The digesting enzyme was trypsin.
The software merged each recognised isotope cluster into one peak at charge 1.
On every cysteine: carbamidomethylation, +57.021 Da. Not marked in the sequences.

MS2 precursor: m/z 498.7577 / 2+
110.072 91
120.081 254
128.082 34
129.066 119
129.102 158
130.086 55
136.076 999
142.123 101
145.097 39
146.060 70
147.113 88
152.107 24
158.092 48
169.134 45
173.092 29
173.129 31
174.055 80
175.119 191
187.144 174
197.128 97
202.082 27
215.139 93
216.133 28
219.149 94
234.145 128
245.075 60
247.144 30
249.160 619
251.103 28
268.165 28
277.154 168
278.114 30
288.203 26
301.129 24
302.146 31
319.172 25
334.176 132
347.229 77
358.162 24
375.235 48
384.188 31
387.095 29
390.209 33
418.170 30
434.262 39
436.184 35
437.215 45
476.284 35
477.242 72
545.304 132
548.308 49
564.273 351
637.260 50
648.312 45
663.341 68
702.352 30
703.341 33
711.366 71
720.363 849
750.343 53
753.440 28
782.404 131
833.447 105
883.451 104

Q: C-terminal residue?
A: It is arginine (R).

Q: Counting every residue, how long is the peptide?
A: 10 residues long.

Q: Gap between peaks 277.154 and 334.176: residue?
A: The gap amounts to 57.022; the matching residue is glycine (G) at residue mass 57.021.

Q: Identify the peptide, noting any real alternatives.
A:
1) YLGVSSAGSR | 99%

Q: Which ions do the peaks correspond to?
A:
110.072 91 n/a
120.081 254 n/a
128.082 34 n/a
129.066 119 int AG
129.102 158 n/a
130.086 55 n/a
136.076 999 immonium Y
142.123 101 n/a
145.097 39 n/a
146.060 70 n/a
147.113 88 n/a
152.107 24 n/a
158.092 48 y1-NH3
169.134 45 n/a
173.092 29 n/a
173.129 31 n/a
174.055 80 n/a
175.119 191 y1
187.144 174 n/a
197.128 97 n/a
202.082 27 n/a
215.139 93 n/a
216.133 28 n/a
219.149 94 n/a
234.145 128 n/a
245.075 60 n/a
247.144 30 n/a
249.160 619 a2
251.103 28 n/a
268.165 28 n/a
277.154 168 b2
278.114 30 n/a
288.203 26 n/a
301.129 24 n/a
302.146 31 y3-NH3
319.172 25 y3
334.176 132 b3
347.229 77 n/a
358.162 24 n/a
375.235 48 n/a
384.188 31 n/a
387.095 29 n/a
390.209 33 y4
418.170 30 n/a
434.262 39 n/a
436.184 35 n/a
437.215 45 n/a
476.284 35 n/a
477.242 72 y5
545.304 132 n/a
548.308 49 n/a
564.273 351 y6
637.260 50 n/a
648.312 45 n/a
663.341 68 y7
702.352 30 y8-H2O
703.341 33 y8-NH3
711.366 71 n/a
720.363 849 y8
750.343 53 n/a
753.440 28 n/a
782.404 131 n/a
833.447 105 y9
883.451 104 n/a

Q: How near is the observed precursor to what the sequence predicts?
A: The error is -2.8 ppm relative to the theoretical m/z of 498.7591.

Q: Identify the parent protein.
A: SFRICE_006917 (SFRICE_006917, A0A2H1V0P3, Spodoptera frugiperda), residues 198 to 207; it is shared, with other genes numbering 2.

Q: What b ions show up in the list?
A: b2 and b3.